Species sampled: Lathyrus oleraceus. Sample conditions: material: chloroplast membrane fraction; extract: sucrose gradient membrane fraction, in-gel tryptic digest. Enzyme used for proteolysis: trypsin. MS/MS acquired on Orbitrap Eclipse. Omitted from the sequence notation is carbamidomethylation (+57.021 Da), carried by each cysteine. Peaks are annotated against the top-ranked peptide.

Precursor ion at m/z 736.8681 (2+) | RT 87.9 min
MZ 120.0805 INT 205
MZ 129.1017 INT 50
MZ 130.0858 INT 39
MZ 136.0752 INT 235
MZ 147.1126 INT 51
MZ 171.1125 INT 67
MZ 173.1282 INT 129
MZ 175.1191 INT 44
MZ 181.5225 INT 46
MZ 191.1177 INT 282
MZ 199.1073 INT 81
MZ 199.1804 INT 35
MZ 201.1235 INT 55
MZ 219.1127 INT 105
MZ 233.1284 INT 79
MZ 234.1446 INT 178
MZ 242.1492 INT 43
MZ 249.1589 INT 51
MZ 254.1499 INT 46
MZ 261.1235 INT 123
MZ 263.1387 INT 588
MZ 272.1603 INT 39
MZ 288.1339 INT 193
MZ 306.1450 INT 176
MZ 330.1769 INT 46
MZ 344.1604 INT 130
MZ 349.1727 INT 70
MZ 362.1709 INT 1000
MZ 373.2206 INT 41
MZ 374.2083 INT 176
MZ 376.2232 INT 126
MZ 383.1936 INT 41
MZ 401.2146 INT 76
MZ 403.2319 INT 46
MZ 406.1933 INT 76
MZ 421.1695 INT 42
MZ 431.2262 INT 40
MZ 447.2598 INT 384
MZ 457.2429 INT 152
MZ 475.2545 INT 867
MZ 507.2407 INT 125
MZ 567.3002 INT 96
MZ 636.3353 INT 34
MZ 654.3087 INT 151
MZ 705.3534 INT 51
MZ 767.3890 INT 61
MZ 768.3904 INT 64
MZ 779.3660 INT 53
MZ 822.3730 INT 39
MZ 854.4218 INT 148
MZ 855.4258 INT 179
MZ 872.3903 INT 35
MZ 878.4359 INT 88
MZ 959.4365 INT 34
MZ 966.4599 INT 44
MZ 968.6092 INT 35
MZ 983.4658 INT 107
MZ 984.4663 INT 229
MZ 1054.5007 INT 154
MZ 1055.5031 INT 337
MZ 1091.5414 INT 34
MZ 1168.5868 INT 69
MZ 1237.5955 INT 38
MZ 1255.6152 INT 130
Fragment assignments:
- imm(F), 120.0805
- y1-H2O, 129.1017
- y1-NH3, 130.0858
- y1, 147.1126
- a2, 191.1177
- b2, 219.1127
- y2, 234.1446
- int. SLA-H2O, 254.1499
- int. SLA, 272.1603
- b3-H2O, 288.1339
- b3, 306.1450
- y3, 349.1727
- b4-H2O, 401.2146
- y4, 406.1933
- int. FTGN(+0.98), 421.1695
- y5, 507.2407
- y6, 654.3087
- y7, 767.3890
- y8, 854.4218
- y9, 983.4658
- y10, 1054.5007
- y12-NH3, 1237.5955
Peptide call: AFSLAESIFTGN(+0.98)SK
Probability correct: 99%
Error: +1.5 ppm
Backbone bonds with an ion: 12 of 13
Taxon: Pisum sativum
Order not fixed by the main ion series: A1-F2